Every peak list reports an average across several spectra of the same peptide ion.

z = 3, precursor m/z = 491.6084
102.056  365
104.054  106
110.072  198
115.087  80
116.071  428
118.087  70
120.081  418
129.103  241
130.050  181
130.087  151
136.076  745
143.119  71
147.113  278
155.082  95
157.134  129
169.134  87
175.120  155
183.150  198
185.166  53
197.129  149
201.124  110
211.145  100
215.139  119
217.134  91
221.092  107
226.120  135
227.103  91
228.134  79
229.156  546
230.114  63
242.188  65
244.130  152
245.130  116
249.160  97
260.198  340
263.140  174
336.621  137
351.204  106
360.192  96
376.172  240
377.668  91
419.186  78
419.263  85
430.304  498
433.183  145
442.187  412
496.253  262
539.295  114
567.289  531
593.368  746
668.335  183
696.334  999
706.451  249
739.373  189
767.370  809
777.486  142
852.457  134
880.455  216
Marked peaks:
m/z 102.06: immonium E
m/z 129.10: y1-H2O+
m/z 130.09: y1-NH3+
m/z 136.08: immonium Y
m/z 147.11: y1+
m/z 197.13: a2+
m/z 221.09: int YG
m/z 242.19: y2-H2O+
m/z 260.20: y2+
m/z 430.30: y4+
m/z 496.25: b4+
m/z 539.30: a5+
m/z 567.29: b5+
m/z 593.37: y5+
m/z 668.34: a6+
m/z 696.33: b6+
m/z 706.45: y6+
m/z 739.37: a7+
m/z 767.37: b7+
m/z 777.49: y7+
m/z 852.46: a8+
m/z 880.46: b8+
Proposed peptide: Q(pyro)LRDAEALYGLLK 99%
Modifications: cyclisation to pyroglutamate on Q1
Molecular formula: C67H109N17O20
Bond coverage: 8 of 12
Species: Escherichia coli

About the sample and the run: In terms of species, the sample is from Escherichia coli. Fragmentation was carried out by HCD.